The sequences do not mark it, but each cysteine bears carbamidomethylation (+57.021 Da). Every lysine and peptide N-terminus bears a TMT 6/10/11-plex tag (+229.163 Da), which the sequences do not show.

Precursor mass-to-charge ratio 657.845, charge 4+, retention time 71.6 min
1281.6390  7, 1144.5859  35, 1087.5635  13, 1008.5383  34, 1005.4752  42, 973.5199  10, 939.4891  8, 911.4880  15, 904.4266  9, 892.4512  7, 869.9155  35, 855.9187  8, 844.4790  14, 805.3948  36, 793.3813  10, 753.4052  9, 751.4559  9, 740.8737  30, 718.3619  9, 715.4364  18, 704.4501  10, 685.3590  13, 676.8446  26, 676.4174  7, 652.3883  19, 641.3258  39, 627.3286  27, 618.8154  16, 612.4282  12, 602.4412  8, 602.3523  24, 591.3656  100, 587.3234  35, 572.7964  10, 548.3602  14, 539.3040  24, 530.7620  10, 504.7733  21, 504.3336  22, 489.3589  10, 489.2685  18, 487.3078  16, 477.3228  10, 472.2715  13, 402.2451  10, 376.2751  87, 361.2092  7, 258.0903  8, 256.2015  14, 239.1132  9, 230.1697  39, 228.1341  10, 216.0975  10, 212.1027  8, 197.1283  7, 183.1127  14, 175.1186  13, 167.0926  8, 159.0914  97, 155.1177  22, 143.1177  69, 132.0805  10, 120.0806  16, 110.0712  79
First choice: MQLLEENGHAQEEWISQK
ID confidence: 99%
Not ruled out: n/a
Elemental formula: C109[13C]8H184N28[15N]2O36S | Monoisotopic mass: 2627.3419 Da | Share of listed intensity explained: 55% | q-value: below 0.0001 | Order not fixed by the main ion series: none
Peak assignments: 376.28 y(1) | 504.33 y(2) | 591.37 y(3) | 704.45 y(4) | 361.21 b(1) | 489.27 b(2) | 602.35 b(3) | 715.44 b(4) | 844.48 b(5) | 973.52 b(6) | 1087.56 b(7) | 1144.59 b(8) | 1281.64 b(9) | 641.33 b(9)²⁺ | 676.84 b(10)²⁺ | 740.87 b(11)²⁺ | 805.39 b(12)²⁺ | 869.92 b(13)²⁺ | 487.31 y(2)-NH3 | 216.10 SQ internal | 110.07 immonium H | 159.09 immonium W | 230.17 intact tag

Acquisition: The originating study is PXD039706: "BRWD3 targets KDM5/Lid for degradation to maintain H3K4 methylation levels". The sample was prepared from Drosophila melanogaster. Conditions of this sample: material: embryos; time: 18-24 h after egg laying; extract: anti-HA immunoprecipitation; mixed conditions: BRWD3-HA IP and Oregon-R control IP, 3 replicates each. Proteolytic enzyme: trypsin. Precursors were fragmented using HCD; instrument: Orbitrap Fusion.